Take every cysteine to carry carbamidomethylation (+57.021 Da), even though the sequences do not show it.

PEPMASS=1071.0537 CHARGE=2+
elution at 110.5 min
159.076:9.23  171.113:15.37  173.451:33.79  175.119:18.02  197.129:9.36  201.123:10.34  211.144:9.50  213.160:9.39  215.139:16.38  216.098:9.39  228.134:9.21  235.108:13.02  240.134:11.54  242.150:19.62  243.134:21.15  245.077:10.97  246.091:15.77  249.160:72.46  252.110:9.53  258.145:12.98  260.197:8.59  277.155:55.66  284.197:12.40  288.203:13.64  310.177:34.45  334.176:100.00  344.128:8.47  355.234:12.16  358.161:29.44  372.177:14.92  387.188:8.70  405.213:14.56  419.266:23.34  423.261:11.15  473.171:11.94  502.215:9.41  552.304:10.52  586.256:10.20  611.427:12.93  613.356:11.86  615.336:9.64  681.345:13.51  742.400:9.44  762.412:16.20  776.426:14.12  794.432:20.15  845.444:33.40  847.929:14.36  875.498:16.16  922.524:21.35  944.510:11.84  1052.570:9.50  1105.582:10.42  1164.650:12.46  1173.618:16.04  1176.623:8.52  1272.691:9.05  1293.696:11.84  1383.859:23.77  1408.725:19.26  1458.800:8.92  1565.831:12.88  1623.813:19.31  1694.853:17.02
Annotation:
* 159.076 = internal AS
* 171.113 = internal LG
* 215.139 = internal EL-CO
* 216.098 = internal SQ
* 240.134 = internal EK-H2O
* 242.150 = internal GIA
* 243.134 = internal EL
* 245.077 = internal DE
* 249.160 = a2
* 258.145 = internal EK
* 277.155 = b2
* 284.197 = internal LGI
* 310.177 = y2
* 334.176 = b3
* 355.234 = internal LGIA
* 358.161 = internal DEL
* 372.177 = internal ELE
* 423.261 = y3
* 552.304 = y4
* 681.345 = y5
* 776.426 = y6-H2O
* 794.432 = y6
* 847.929 = y14 2+
* 922.524 = y7
* 1164.650 = y9
* 1293.696 = y10
* 1408.725 = y11
* 1623.813 = y13
* 1694.853 = y14
Interpretation: YLGIASQDELEKLEELYK (99%)
Precursor mass error: -0.5 ppm | Intensity explained: 58% | Cleavages seen: 13 of 17 | Protein: Thioredoxin family protein (HMPREF0397_0930, D5RCJ5) | Protein positions: 17-34 | Protein's organism: Fusobacterium nucleatum | Observed mass: 2140.093 Da | Stretches of unproven order: Y1-L2, S6-Q7, L10-E11, Y17-K18

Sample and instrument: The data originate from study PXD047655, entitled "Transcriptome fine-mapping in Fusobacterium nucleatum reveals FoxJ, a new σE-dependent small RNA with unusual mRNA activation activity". The sample was prepared from Fusobacterium nucleatum subsp. nucleatum ATCC 23726. Sample details: strain: ATCC 23726; material: cells; genome: NZ_CP028109.1. Proteolysis was carried out with trypsin. The peptide ions were fragmented by HCD; the mass spectrometer was Orbitrap Fusion.